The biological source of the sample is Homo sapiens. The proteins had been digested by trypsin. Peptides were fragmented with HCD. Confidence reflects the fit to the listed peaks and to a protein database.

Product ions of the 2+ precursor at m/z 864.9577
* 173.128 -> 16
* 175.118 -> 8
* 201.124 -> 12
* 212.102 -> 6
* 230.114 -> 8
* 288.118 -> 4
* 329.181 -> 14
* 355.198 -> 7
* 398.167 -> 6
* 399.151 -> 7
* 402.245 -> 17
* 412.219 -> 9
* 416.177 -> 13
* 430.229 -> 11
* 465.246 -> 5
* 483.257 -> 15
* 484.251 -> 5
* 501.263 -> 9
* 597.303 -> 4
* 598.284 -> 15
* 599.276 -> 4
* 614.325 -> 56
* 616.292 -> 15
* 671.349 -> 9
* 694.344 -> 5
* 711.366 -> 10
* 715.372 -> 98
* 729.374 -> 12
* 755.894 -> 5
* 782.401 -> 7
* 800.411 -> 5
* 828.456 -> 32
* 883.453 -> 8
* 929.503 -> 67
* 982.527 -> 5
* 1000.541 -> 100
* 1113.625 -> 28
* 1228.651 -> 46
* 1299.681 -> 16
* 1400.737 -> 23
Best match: SLQTADIATITPDQVR
Assignment confidence: high
Mods: none | Formula: C73H125N21O27 | Calculated monoisotopic mass: 1727.9054 Da | Precursor mass error: -2.6 ppm | Cleavages seen: 12 of 15 | Protein: Fidgetin-like protein 1 (FIGNL1, Q6PIW4) | Taxon: Homo sapiens
Fragment assignments: 175.118 (y1), 402.245 (y3), 614.325 (y5), 715.372 (y6), 828.456 (y7), 929.503 (y8), 1000.541 (y9), 1113.625 (y10), 1228.651 (y11), 1299.681 (y12), 1400.737 (y13), 201.124 (b2), 329.181 (b3), 430.229 (b4), 501.263 (b5), 616.292 (b6), 729.374 (b7), 800.411 (b8), 597.303 (y5-NH3), 982.527 (y9-H2O), 755.894 (y14-H2O 2+), 412.219 (b4-H2O), 483.257 (b5-H2O), 598.284 (b6-H2O), 711.366 (b7-H2O), 782.401 (b8-H2O), 883.453 (b9-H2O), 173.128 (a2), 212.102 (internal QT-H2O), 230.114 (internal QT), 288.118 (internal TAD), 416.177 (internal QTAD)